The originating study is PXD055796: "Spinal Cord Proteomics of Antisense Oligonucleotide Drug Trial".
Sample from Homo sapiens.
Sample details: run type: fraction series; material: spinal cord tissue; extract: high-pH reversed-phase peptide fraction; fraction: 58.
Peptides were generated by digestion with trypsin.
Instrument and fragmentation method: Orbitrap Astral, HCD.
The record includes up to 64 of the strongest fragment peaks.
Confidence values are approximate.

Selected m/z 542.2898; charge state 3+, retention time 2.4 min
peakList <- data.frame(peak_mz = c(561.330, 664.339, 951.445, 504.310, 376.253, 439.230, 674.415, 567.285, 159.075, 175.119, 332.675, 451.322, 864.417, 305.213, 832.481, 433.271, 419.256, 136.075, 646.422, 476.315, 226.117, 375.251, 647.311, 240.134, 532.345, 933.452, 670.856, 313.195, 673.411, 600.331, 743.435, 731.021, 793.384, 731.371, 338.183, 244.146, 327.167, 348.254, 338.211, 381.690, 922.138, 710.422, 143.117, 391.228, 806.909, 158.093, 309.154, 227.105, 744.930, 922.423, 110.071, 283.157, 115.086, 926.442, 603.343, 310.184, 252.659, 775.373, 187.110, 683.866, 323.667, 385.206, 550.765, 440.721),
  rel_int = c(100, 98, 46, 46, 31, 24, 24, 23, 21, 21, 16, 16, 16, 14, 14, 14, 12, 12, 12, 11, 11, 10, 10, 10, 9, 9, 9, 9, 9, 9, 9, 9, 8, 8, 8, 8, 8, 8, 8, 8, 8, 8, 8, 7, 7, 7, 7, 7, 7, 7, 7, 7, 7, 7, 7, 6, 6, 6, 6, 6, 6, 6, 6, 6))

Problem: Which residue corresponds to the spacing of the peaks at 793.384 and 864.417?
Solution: The difference is 71.033, which corresponds to alanine (A), residue mass 71.037.

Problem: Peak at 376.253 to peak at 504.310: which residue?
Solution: Gap 128.057: glutamine (Q), residue mass 128.059.

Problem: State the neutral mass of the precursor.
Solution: The neutral mass is 1623.848 Da, from (m/z − 1.00728) × 3.

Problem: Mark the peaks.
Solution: 175.12 [y1], 338.18 [y2], 439.23 [y3], 567.29 [y4], 664.34 [y5], 332.68 [y5²⁺], 793.38 [y6], 864.42 [y7], 951.45 [y8], 376.25 [b1], 504.31 [b2], 561.33 [b3], 674.42 [b4], 832.48 [b6], 158.09 [y1-NH3], 647.31 [y5-NH3], 323.67 [y5-H2O²⁺], 775.37 [y6-H2O], 933.45 [y8-H2O], 743.44 [b5-H2O], 348.25 [a1], 476.32 [a2], 646.42 [a4], 159.08 [int(SA)], 226.12 [int(PQ)], 309.15 [int(PQT-H2O)], 327.17 [int(PQT)], 136.08 [Imm-Y], 305.21 [whole tag]

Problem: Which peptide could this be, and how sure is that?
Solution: [TMTpro]-AQGISAEPQTYR
Estimated probability: 0.99